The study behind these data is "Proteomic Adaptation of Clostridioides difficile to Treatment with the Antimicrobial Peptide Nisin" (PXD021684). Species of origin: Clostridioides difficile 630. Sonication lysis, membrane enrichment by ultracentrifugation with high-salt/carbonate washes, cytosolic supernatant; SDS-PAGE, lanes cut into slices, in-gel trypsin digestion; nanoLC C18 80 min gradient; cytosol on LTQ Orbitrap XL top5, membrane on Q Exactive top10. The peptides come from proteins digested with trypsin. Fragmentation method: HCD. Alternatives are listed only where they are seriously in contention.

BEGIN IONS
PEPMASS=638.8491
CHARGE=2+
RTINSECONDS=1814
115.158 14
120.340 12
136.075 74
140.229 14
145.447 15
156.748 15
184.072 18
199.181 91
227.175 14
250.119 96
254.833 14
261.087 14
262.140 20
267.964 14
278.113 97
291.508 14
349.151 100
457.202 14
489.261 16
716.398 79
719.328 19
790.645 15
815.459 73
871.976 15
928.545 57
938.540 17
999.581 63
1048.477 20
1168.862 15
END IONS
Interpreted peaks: immonium Y at 136.075; a2 at 250.119; b2-NH3 at 261.087; b2 at 278.113; b3 at 349.151; internal-AQQE at 457.202; y6 at 716.398; y7 at 815.459; y8 at 928.545; y9 at 999.581
Leading candidate: NYALVAQQELK, probability 90%
Modified residues: none
Formula: C57H93N15O18
Theoretical neutral mass: 1275.6823 Da
Precursor error: +1.1 ppm
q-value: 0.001
Source protein: ABC-type transport system, oligopeptide-family solute-binding protein (appA, Q183A6)
Residues: 374-384
Protein's organism: Clostridioides difficile
Order not fixed by the main ion series: N1-Y2, A6-K11